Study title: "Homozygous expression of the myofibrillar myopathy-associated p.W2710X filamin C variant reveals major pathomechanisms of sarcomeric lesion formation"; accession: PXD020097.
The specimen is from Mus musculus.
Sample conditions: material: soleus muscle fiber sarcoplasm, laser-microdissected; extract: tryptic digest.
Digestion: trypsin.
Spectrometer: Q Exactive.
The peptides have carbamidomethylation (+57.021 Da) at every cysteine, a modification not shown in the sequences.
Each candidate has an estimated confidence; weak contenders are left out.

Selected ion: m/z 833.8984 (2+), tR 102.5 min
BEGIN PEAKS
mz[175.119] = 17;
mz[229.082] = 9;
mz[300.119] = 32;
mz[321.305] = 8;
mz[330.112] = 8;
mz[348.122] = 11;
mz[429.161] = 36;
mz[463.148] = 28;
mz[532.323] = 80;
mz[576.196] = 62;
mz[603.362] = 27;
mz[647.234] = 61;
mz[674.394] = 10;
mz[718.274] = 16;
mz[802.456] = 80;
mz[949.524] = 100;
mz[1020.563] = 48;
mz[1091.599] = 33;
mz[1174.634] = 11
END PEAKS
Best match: [+42.0106]-ADAEM[+15.9949]AAFGAAAPFLR 0.99
Mods: acetylation on the N-terminus and oxidation on M5
Molecular formula: C74H111N19O23S
Explained intensity: 99%
Bond coverage: 11 of 15
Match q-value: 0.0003
Species: Mus musculus
Fragment matches:
y9 949.524
y4 532.323
y8 802.456
b5 576.196
b6 647.234
y10 1020.563
b4 429.161
y11 1091.599
b3 300.119
internal-DAEM[+15.9949] 463.148
y5 603.362
y1 175.119
b7 718.274
y12-CH4SO 1174.634
internal-AEM[+15.9949] 348.122
y6 674.394
b2 229.082
internal-AEM[+15.9949]-H2O 330.112